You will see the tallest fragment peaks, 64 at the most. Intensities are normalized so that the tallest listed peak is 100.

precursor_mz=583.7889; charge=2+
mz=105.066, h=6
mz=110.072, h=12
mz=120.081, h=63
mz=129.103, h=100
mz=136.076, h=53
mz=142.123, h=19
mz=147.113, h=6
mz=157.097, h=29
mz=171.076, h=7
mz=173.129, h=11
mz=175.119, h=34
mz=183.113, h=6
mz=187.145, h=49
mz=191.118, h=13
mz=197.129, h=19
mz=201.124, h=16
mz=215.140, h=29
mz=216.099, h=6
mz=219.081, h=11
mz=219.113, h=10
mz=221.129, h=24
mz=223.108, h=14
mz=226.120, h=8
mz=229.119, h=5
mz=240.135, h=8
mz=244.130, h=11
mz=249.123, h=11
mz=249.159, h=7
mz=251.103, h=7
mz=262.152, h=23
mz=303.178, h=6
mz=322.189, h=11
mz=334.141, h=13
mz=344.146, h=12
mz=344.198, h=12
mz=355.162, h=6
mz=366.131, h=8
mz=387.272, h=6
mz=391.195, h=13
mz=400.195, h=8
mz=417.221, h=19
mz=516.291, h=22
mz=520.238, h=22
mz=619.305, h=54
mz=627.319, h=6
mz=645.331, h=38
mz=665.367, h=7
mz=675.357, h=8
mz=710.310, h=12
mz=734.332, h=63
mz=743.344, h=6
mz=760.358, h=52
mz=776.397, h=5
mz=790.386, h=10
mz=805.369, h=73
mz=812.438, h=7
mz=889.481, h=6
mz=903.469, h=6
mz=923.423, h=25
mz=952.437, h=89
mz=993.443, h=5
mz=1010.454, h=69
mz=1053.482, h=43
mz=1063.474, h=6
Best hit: ITFADVEESR
Certainty: 0.99
Mods: none; Calculated monoisotopic mass: 1165.5615 Da; Share of listed intensity explained: 51%; Backbone bonds with an ion: 9 of 9; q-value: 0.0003; Protein match: EF-hand domain-containing protein (DPMN_065613, A0A9D3YSH6); Location: 25-34; Observed mass: 1165.563 Da
Peak labels: 120.081 is imm. F, 175.119 is y1, 187.145 is a2, 191.118 is FA-28 internal, 197.129 is b2-18, 201.124 is VE-28 internal, 215.140 is b2, 219.113 is FA internal, 221.129 is TF-28 internal, 229.119 is VE internal, 249.123 is TF internal, 262.152 is y2, 334.141 is FAD internal, 344.146 is DVE internal, 344.198 is b3-18, 391.195 is y3, 520.238 is y4, 619.305 is y5, 734.332 is y6, 805.369 is y7, 952.437 is y8, 1053.482 is y9

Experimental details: Sample: Dreissena rostriformis bugensis. Conditions of this sample: material: digestive gland. Protease for the digest: trypsin. Acquisition was done on Q Exactive HF-X.